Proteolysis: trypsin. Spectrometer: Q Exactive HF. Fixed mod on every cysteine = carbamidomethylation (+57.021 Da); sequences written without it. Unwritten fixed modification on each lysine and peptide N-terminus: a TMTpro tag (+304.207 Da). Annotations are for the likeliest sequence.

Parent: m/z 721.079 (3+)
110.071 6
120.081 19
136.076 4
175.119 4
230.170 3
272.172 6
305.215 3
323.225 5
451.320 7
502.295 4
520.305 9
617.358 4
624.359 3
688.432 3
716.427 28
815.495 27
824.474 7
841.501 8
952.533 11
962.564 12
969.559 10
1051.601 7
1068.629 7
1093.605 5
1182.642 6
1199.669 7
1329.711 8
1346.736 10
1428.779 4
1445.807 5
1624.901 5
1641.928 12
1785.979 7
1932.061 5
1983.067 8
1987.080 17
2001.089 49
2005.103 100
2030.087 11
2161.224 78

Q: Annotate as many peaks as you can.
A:
175.119 y1 +R
272.172 y2 +P
841.501 y7
969.559 y8 +Q
1068.629 y9 +V
1199.669 y10 +M
1346.736 y11 +F
1445.807 y12 +V
1641.928 y14 +PV
1785.979 y16 +GS
520.305 b3 +AGS
617.358 b4 +P
716.427 b5 +V
815.495 b6 +V
962.564 b7 +F
1093.605 b8 +M
624.359 y5-NH3
824.474 y7-NH3
952.533 y8-NH3
1051.601 y9-NH3
1182.642 y10-NH3
1329.711 y11-NH3
1428.779 y12-NH3
1624.901 y14-NH3
502.295 b3-H2O
688.432 a5
2161.224 parent
120.081 Imm-F
305.215 cleaved tag

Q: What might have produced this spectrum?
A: AGSPVVFMVQSIVNRPR
Posterior probability: 0.99

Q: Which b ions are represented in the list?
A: b3, b4, b5, b6, b7 and b8.

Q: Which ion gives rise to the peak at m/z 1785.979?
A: The peak at m/z 1785.979 belongs to y16, i.e. the last 16 residues (GSPVVFMVQSIVNRPR), charge 1+.